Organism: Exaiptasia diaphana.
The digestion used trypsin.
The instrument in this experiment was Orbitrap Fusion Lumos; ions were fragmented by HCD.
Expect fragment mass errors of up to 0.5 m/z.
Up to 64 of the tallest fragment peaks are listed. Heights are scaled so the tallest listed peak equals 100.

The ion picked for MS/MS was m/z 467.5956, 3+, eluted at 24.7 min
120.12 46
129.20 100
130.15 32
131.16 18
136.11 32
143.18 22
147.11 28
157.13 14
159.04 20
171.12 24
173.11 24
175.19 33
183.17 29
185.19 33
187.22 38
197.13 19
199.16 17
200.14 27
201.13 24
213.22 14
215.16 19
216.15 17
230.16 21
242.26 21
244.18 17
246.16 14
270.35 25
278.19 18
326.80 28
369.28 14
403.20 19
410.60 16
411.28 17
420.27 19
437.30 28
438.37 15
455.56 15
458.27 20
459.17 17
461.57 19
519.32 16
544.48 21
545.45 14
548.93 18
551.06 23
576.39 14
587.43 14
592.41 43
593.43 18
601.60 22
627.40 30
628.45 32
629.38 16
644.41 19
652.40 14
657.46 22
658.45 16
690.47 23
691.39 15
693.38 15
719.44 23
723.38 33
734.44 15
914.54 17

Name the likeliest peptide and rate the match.
AQTAEDQLGVLKK
P(correct): 98%

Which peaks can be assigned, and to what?
ion	m/z
y(1)-H2O+	129.20
y(1)+	147.11
b(2)+	200.14
y(10)++	551.06
y(11)++	601.60
y(6)+	657.46
y(5)+	544.48
b(9)+	914.54

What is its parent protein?
arginine--tRNA ligase (A0A913Y2B7), residues 69 to 81.

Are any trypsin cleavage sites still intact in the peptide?
1: after K12.

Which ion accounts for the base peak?
At m/z 129.20 the ion is y(1)-H2O+, which denotes the last residue (K), charge 1+ after loss of water.

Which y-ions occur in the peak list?
y1, y5, y6, y10 and y11.